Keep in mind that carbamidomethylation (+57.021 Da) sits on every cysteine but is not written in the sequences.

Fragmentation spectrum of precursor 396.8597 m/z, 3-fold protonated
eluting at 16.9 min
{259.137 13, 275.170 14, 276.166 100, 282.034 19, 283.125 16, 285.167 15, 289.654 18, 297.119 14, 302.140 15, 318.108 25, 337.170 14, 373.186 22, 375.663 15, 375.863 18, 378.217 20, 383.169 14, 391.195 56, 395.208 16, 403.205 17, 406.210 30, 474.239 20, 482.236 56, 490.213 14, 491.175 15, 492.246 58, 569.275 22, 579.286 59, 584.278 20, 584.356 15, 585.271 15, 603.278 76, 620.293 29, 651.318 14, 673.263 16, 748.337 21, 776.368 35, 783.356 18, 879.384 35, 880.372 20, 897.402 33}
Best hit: YKNYQTDTR
Estimated probability: 99%
PTMs: none
Explained intensity: 53%
Bonds covered: 6 of 8
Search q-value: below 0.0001
From protein: SusC/RagA family TonB-linked outer membrane protein (D1632_16910, A0A3M7L7P7)
Organism: Chryseobacterium nematophagum
Measured neutral mass: 1187.557 Da
Peak labels: y_2 at 276.166, y_5-17 at 603.278, y_4 at 492.246, y_3 at 391.195, y_7-18 at 879.384, y_7 at 897.402, b_3 at 406.210, y_5 at 620.293, b_4 at 569.275, y_3-18 at 373.186, a_3 at 378.217, y_4-18 at 474.239, y_7-17 at 880.372, y_6 at 783.356, y_5-17^2+ at 302.140, y_2-17 at 259.137

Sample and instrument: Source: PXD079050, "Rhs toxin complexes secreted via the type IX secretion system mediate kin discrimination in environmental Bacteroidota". The sample comes from Chryseobacterium nematophagum. Conditions of this sample: material: culture supernatant (secreted proteins); genotype: wild type; time: overnight culture; extract: TCA precipitation. The enzyme used for digestion was trypsin. These spectra were measured on timsTOF HT.